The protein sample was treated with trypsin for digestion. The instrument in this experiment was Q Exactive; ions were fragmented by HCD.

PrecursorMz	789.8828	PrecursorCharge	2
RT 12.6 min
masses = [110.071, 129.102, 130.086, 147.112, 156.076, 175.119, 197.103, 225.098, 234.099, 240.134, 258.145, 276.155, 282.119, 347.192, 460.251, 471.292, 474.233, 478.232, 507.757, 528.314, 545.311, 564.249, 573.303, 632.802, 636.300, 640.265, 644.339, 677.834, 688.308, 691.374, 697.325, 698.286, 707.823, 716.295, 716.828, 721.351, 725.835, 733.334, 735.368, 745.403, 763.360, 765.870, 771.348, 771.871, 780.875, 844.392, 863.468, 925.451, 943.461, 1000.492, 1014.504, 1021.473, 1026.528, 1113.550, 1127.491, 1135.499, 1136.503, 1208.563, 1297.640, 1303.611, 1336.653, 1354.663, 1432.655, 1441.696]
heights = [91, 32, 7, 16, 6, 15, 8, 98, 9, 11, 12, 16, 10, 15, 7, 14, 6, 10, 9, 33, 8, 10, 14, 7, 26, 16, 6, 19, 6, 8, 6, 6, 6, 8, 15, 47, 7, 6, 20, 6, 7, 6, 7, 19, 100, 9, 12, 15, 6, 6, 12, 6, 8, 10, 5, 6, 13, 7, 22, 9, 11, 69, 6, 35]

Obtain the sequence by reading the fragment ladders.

The precursor's neutral mass is 1577.751 Da, given m/z 789.8828 and charge 2+.

For the y series, read from the C-terminus and start from water plus a proton (19.018):
y1 147.112: +128.094 = K
y2 276.155: +129.043 = E
y3 347.192: +71.037 = A
y4 478.232: +131.040 = M
y6 636.300: +158.068 = perhaps A + S, or G + T (order unknown)
y7 735.368: +99.068 = V
y8 863.468: +128.100 = K
y9 1026.528: +163.060 = Y
y10 1113.550: +87.022 = S
y12 1297.640: +184.090 = perhaps P + S (order unknown)
y13 1354.663: +57.023 = G
y14 1441.696: +87.033 = S
From the last y ion up to MH+: 137.06 = H

b ions: N-terminus first, starting mass one proton (1.007):
b2 225.098: +224.091 = perhaps H + S (order unknown)
b3 282.119: +57.021 = G
b(n) 716.295: +434.176 = an unassigned stretch
b(n) 844.392: +128.097 = K
b(n) 943.461: +99.069 = V
b(n) 1303.611: +360.150 = an unassigned stretch
b(n) 1432.655: +129.044 = E
Interval from the last b ion to the full peptide (MH+ less H2O): 128.09 = K

Reading, N- to C-terminus: HSG<184.090>SYKV<158.068>MAEK (unresolved stretches are given as masses).

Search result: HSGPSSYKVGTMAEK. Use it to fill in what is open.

184.090 Da is PS, whose residues add up to 184.085.
158.068 Da is GT, whose residues add up to 158.069.
Calculated mass 1577.751 Da; observed 1577.751 Da.

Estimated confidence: very strong, 99%
Assigned peaks:
* 780.88 = p-H2O 2+
* 225.10 = b2
* 110.07 = imm H
* 1354.66 = y13
* 721.35 = y14 2+
* 1441.70 = y14
* 129.10 = y1-H2O
* 636.30 = y6
* 1297.64 = y12
* 735.37 = y7
* 677.83 = y13 2+
* 276.16 = y2
* 147.11 = y1
* 347.19 = y3
* 925.45 = b9-H2O
* 716.83 = b14 2+
* 863.47 = y8
* 258.15 = y2-H2O
* 1336.65 = y13-H2O
* 478.23 = y4
* 282.12 = b3
* 1113.55 = y10
* 1303.61 = b13
* 844.39 = b8
* 1026.53 = y9
* 197.10 = a2
* 716.30 = b7
* 130.09 = y1-NH3
* 688.31 = a7
* 698.29 = b7-H2O
* 943.46 = b9
* 707.82 = b14-H2O 2+
* 1432.66 = b14